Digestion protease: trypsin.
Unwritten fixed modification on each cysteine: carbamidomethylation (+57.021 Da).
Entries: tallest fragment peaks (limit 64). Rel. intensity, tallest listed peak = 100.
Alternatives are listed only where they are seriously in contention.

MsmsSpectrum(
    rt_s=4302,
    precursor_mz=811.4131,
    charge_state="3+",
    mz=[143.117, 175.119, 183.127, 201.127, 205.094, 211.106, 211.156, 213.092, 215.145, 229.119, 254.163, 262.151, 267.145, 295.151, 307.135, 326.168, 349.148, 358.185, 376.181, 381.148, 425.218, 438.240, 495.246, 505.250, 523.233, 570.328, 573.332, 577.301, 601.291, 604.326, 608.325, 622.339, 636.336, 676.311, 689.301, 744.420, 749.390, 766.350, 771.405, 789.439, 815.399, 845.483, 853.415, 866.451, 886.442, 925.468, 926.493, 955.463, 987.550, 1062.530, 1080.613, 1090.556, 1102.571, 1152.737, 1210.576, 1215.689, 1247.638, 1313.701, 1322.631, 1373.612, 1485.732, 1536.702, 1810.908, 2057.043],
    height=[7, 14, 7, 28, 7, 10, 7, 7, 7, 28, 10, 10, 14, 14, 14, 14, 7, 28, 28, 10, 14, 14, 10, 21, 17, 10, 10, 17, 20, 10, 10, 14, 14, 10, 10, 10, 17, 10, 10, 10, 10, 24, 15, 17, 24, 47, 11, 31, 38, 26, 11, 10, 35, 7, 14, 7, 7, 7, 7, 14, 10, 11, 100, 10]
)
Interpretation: EVFFVPLDYFLHPQVYYQK
Est. probability: 90%
Close rivals: none found
Modifications: none
Formula: C122H166N24O29
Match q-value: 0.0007
Neutral mass: 2431.217 Da
Ions assigned: {"a2": 201.13, "b2-H2O": 211.11, "b2": 229.12, "internal PLD": 326.17, "b3": 376.18, "y3": 438.24, "b4-H2O": 505.25, "y4": 601.29, "y7": 925.47, "y8": 1062.53, "y17++": 1102.57, "y11": 1485.73, "y14": 1810.91, "y16": 2057.04}